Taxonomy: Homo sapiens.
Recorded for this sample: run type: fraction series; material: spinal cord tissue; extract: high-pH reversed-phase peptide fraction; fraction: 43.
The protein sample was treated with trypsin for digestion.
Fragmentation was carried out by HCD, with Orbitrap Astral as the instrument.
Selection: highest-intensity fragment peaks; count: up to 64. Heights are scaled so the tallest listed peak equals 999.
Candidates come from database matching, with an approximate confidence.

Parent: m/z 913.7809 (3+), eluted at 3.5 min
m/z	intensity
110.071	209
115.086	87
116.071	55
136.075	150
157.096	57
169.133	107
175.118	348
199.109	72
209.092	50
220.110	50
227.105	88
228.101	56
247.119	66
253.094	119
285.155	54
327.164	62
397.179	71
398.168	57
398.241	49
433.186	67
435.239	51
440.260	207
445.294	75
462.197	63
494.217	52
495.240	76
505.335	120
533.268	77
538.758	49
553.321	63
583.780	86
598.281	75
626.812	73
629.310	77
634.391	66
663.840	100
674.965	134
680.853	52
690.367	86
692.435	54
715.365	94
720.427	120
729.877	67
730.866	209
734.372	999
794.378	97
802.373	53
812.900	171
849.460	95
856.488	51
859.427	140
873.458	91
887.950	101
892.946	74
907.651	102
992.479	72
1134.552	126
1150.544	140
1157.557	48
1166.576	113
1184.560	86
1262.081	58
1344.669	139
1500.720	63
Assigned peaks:
175.118 y1 +R
440.260 y4 +PPA
285.155 y5++ +E
583.780 y11++
1134.552 b8
1150.544 b20++
794.378 y16-H2O++
Matches: {"[TMTpro]-RPSADSESPGTPSPDGAAWEPPAR": 0.60}